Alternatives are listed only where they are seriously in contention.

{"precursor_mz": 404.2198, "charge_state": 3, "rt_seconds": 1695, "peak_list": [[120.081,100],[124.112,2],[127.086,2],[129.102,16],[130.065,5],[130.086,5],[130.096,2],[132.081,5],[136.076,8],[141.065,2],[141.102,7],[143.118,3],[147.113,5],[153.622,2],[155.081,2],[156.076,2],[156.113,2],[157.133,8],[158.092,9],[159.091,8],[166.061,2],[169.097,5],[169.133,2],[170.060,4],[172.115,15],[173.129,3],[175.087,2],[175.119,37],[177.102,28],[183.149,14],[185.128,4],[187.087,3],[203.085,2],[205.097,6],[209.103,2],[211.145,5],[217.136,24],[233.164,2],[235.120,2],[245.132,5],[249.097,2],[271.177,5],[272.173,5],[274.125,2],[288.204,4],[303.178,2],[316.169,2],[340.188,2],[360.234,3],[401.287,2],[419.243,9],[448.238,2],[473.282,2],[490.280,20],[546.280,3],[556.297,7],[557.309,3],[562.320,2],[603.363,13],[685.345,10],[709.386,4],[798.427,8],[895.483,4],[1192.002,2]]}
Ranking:
1. MLAPIEHMLR [0.50]
2. MLAPLEHMLR [0.50]
Mass alone cannot separate the I and L versions.
Peak identities, assuming the first: y1 (175.119), y2 (288.204), y3 (419.243), y4 (556.297), y5 (685.345), y6 (798.427), y7 (895.483), b2 (245.132), b3 (316.169), y1-NH3 (158.092), y2-NH3 (271.177), a2 (217.136), internal PIE (340.188)

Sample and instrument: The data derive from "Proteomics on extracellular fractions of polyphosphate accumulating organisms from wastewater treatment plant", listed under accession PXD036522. Sample conditions: organism: polyphosphate accumulating organism enrichment (Ca. Accumulibacter, Dechloromonas); material: extracellular polymeric substances of enrichment biomass; treatment: 13C-acetate labelling; medium: mineral medium with acetate and yeast extract; setting: anaerobic-aerobic sequencing batch reactor, end of aerobic phase; extract: alkaline EPS extraction (0.1 M NaOH, 80 °C). For digestion, trypsin was used. Acquisition: HCD on Q Exactive.